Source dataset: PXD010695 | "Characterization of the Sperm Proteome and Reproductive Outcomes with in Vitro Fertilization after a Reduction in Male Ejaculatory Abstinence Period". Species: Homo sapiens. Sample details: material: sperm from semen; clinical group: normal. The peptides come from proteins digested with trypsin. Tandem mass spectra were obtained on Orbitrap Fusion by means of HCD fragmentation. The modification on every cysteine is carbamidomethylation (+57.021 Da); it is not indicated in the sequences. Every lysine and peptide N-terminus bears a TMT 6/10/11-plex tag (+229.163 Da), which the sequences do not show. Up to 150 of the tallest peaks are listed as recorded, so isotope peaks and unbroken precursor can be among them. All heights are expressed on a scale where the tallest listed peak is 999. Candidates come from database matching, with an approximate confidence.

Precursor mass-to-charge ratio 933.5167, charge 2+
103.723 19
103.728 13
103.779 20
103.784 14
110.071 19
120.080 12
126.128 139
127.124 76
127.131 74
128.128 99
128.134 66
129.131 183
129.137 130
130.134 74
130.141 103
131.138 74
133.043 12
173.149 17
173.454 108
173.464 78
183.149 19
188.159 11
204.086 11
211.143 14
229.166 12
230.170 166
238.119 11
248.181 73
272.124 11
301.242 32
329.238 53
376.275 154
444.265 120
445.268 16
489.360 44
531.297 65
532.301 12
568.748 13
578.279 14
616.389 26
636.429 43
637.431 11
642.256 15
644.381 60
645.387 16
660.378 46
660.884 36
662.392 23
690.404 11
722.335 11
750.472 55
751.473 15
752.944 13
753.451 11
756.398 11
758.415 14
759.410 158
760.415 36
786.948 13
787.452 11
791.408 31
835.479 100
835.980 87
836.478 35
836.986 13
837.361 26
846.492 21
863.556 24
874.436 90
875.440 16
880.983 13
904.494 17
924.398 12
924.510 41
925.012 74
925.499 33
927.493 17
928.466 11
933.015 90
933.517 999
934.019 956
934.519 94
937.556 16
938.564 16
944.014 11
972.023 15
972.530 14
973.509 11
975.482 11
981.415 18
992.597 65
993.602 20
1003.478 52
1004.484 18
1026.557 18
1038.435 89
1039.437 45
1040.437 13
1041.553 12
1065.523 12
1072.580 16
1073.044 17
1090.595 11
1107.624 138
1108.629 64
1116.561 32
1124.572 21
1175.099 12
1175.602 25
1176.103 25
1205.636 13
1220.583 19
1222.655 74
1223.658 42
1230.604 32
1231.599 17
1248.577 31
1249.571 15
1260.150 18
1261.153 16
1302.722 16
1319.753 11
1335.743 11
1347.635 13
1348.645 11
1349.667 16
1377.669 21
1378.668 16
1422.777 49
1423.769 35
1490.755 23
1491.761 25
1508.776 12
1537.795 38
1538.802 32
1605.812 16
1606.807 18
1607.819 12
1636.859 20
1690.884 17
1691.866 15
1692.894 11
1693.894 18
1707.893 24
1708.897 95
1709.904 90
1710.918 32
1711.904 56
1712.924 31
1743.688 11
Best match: VDSLN[Deamidated]DEINFLK
Reliability: confident
Modified residues: deamidation on N5
Molecular formula: C78[13C]8H138N16[15N]2O27
Calculated monoisotopic mass: 1865.0188 Da
Precursor mass error: +0.0 ppm
Bond coverage: 11 of 11
Taxon: Homo sapiens
Precursor neutral mass: 1865.019 Da
Stretches of unproven order: none
Matched peaks:
ion	m/z
Imm-F	120.080
reporter ion	126.128
reporter ion	127.124
reporter ion	127.131
reporter ion	128.128
reporter ion	128.134
reporter ion	129.131
reporter ion	129.137
reporter ion	130.134
reporter ion	130.141
reporter ion	131.138
tag ion	230.170
a1	301.242
b1	329.238
y1	376.275
b2	444.265
b2 isotope	445.268
y2	489.360
b3	531.297
b3 isotope	532.301
a4	616.389
y3	636.429
y3 isotope	637.431
b4	644.381
b4 isotope	645.387
y4	750.472
y4 isotope	751.473
b5	759.410
b5 isotope	760.415
y5	863.556
b6	874.436
b6 isotope	875.440
prec-H2O 2+	924.510
prec-NH3 2+	925.012
prec 2+	933.517
prec 2+ isotope	934.019
prec 2+ 2nd isotope	934.519
a7	975.482
y6	992.597
y6 isotope	993.602
b7	1003.478
b7 isotope	1004.484
y7-NH3	1090.595
y7	1107.624
y7 isotope	1108.629
b8	1116.561
y8	1222.655
y8 isotope	1223.658
b9	1230.604
b9 isotope	1231.599
y9	1335.743
b10	1377.669
b10 isotope	1378.668
y10	1422.777
y10 isotope	1423.769
b11	1490.755
b11 isotope	1491.761
y11	1537.795
y11 isotope	1538.802